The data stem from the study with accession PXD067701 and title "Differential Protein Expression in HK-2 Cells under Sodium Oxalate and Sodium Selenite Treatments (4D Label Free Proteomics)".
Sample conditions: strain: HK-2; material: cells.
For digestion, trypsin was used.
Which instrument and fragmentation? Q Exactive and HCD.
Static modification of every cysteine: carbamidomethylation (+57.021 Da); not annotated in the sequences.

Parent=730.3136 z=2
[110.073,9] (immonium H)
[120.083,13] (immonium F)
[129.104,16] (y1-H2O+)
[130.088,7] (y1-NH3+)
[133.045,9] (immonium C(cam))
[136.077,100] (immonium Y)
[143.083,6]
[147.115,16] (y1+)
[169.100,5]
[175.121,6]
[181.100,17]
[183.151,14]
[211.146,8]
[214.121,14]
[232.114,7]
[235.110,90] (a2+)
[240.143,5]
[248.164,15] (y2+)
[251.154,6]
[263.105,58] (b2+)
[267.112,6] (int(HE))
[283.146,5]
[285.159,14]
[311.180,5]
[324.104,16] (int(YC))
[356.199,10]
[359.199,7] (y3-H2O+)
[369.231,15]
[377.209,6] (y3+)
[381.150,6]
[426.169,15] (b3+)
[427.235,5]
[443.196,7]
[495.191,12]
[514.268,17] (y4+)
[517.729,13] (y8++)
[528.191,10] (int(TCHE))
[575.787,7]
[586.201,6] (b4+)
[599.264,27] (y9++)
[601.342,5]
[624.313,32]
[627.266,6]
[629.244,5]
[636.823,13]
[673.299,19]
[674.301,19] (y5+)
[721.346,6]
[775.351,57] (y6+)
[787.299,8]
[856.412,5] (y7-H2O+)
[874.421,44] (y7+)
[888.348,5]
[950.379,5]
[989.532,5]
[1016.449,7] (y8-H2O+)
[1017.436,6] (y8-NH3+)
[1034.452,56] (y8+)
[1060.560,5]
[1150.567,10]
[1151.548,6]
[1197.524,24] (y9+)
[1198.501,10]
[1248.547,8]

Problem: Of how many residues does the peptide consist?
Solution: The peptide has 11 residues.

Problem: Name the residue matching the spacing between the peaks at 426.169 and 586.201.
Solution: Observed 160.032, residue mass 160.031, matched to cysteine (C) with carbamidomethylation.

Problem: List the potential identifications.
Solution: DFYCVTCHETK (prob. 0.99)